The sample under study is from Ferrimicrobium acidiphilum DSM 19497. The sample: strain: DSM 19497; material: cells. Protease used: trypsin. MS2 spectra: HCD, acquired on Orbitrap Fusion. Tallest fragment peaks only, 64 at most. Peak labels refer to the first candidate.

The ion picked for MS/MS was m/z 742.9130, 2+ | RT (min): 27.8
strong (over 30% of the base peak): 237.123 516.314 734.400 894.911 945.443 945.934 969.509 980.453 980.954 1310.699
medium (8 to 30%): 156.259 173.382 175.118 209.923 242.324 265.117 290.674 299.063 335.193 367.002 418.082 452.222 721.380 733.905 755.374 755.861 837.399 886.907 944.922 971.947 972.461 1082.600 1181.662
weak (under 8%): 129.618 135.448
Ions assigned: 175.118 y1, 516.314 y4, 733.905 parent-H2O^2, 734.400 parent-NH3^2, 969.509 b9, 1082.600 b10, 1181.662 b11, 1310.699 b12
Suggested sequence: RAQINTIGDLVER (confidence 0.90)
Mods: none
Calculated monoisotopic mass: 1483.8107 Da
Mass error: +0.5 ppm
Backbone bonds with an ion: 4 of 12
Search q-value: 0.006
Protein: DNA-directed RNA polymerase subunit alpha (rpoA, A0A0D8FWV2)
Location: 266-278
Residues whose order the peaks leave open: R1-D9